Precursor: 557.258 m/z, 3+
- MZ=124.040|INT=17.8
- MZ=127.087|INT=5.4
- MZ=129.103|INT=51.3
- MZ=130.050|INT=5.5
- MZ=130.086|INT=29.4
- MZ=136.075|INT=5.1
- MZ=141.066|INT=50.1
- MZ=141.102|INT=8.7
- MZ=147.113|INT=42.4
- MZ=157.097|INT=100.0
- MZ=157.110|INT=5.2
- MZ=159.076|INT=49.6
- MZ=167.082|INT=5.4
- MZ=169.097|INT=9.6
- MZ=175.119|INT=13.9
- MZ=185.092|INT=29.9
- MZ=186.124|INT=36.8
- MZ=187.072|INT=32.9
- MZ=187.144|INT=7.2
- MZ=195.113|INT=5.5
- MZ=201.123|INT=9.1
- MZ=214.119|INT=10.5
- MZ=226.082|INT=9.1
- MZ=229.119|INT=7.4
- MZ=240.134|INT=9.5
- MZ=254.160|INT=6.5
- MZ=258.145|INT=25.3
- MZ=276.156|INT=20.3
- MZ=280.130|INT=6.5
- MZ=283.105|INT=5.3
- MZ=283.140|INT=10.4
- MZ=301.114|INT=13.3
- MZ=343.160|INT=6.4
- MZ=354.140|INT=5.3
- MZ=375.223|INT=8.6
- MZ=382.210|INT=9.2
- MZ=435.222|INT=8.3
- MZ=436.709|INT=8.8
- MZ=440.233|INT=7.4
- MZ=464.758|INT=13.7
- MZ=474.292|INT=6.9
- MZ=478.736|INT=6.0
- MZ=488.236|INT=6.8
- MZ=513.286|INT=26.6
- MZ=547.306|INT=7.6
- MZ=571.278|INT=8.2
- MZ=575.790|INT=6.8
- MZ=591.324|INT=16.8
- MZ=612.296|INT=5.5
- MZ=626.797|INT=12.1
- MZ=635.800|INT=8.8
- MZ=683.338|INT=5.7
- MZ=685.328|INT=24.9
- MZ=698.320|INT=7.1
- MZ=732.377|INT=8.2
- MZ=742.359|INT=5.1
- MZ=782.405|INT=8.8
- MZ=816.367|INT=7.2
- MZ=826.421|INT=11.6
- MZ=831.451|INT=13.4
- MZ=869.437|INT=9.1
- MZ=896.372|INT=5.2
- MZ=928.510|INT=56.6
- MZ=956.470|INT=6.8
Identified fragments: 147.113 y1 +K, 276.156 y2 +E, 375.223 y3 +V, 474.292 y4 +V, 732.377 y6 +EE, 869.437 y7 +H, 435.222 y7 2+, 956.470 y8 +S, 478.736 y8 2+, 571.278 y10 2+ +NA, 635.800 y11 2+ +E, 685.328 y12 2+ +V, 742.359 y13 2+ +N, 187.072 b2 +GE, 301.114 b3 +N, 129.103 y1-H2O, 130.086 y1-NH3, 258.145 y2-H2O, 626.797 y11-H2O 2+, 283.105 b3-H2O, 159.076 a2, 343.160 int. ENV, 354.140 int. SHE
Proposed sequence: GENVENASHEEVVEK [99%]
Calculated mass: 1668.7591 Da; Intensity explained: 40%; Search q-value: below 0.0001; Source protein: Na(+)/H(+) exchange regulatory cofactor NHE-RF3 (Pdzk1, Q9JIL4)

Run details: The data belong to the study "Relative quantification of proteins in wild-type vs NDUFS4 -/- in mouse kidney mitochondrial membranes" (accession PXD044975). The sample was prepared from Mus musculus. Sample conditions: material: kidney mitochondrial membranes; genotype: wild type; health: healthy; time: age 4-5 weeks. Protein cleavage by trypsin. Setup: Q Exactive HF, HCD.